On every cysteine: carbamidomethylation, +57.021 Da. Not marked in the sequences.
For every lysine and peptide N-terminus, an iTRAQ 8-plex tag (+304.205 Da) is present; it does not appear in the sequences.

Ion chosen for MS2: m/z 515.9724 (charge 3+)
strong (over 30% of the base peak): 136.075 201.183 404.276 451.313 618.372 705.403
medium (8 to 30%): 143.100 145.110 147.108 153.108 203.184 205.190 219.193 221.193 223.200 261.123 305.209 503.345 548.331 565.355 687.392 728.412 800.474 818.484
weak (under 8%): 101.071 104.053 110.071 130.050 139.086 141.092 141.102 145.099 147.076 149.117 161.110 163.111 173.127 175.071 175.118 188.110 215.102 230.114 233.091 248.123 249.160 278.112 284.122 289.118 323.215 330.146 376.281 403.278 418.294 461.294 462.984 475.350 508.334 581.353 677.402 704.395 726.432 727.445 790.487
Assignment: VVDSLYNK
Estimated confidence: very high
Other possibilities: none close
PTMs: only the fixed ones
Elemental formula: C56[13C]14H116N16[15N]2O20
Theoretical neutral mass: 1544.9024 Da
Bonds covered: 7 of 7
Neutral mass: 1544.895 Da
Interpreted peaks: imm. Y 136.075; b(1) 404.276; y(1) 451.313; b(4) 705.403; b(3) 618.372; b(4)-H2O 687.392; y(2) 565.355; tag ion 305.209; y(3) 728.412; b(2) 503.345; y(2)-NH3 548.331; b(5)-H2O 800.474; b(5) 818.484; a(4) 677.402; a(1) 376.281; a(5) 790.487; int VD 215.102; a(2) 475.350; int YN 278.112

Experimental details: Digestion was done with trypsin. Source instrument: Q Exactive.